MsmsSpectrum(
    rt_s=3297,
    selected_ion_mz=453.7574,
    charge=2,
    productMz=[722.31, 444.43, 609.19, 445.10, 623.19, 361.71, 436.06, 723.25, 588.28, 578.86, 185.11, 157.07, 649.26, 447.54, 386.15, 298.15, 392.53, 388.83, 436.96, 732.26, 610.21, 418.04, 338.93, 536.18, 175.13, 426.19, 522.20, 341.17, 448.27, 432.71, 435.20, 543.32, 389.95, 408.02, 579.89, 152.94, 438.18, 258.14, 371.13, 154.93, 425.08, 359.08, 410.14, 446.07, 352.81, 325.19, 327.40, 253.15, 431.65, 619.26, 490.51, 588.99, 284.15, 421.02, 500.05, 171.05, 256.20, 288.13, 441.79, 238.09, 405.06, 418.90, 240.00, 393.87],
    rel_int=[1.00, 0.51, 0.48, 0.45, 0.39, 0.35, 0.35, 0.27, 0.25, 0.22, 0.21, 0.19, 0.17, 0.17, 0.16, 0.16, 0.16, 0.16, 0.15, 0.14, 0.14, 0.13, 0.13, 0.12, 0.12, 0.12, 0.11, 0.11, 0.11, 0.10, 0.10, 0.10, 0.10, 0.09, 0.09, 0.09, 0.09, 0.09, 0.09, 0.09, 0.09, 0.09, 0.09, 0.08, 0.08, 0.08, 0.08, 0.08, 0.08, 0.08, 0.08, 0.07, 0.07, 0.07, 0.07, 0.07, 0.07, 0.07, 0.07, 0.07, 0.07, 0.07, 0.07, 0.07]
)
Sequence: ALLSM(diox)AIR
How sure: 90%
Calculated mass: 905.5004 Da | Precursor mass error: -0.2 ppm | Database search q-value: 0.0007 | From protein: Phosphoenolpyruvate synthase (ppsA, P23538) | Measured neutral mass: 905.500 Da | Order not shown by the fragments: A1-L2
Labelled peaks:
  175.13 y1+
  288.13 y2+
  359.08 y3+
  522.20 y4+
  609.19 y5+
  722.31 y6+
  361.71 y6++
  185.11 b2+
  298.15 b3+
  619.26 b6+
  732.26 b7+
  341.17 y3-H2O+
  157.07 a2+ or y1-H2O+
  444.43 parent-H2O++
  610.21 y5+ isotope
  723.25 y6+ isotope

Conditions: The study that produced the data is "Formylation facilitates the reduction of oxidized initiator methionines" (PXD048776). The sample was sourced from Escherichia coli. Conditions of this sample: method: C18 nanoLC, Orbitrap Fusion Lumos, positive mode, DDA CID. Digestion of the proteins employed trypsin. Acquired with CID fragmentation. Fragment masses are of low resolution, good to about 0.5 m/z.